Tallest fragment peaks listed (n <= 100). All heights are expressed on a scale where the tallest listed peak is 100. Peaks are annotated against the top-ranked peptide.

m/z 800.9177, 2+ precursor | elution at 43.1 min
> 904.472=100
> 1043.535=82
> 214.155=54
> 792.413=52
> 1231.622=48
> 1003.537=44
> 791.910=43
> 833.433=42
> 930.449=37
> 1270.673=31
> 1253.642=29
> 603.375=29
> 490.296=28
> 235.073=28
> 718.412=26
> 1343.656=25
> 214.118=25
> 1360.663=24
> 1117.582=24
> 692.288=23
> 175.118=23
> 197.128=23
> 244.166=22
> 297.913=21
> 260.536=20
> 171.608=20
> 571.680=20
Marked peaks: y1+ +R (175.118), y4+ +TTI (490.296), y5+ +L (603.375), y6+ +D (718.412), y7+ +D (833.433), y8+ +A (904.472), y9+ +V (1003.537), y10+ +N (1117.582), y11+ +N (1231.622), a2+ (214.155), parent-H2O++ (791.910), int. NV (214.118), parent-H2O++ 13C (792.413)
Candidates, best first: {"QIQNNVADDLTTIR": "99%"}
Molecular formula: C66H113N21O25; Calculated monoisotopic mass: 1599.8216 Da; Mass error: -0.5 ppm; Intensity explained: 57%; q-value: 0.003; Measured neutral mass: 1599.821 Da

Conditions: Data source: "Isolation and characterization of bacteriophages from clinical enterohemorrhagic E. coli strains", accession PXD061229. Sample conditions: organism: Escherichia phage; strain: phi296; material: CsCl-purified phage particles; shiga toxin gene: absent. Protein digestion was performed with trypsin. Fragmentation: HCD; instrument: Orbitrap Fusion Lumos.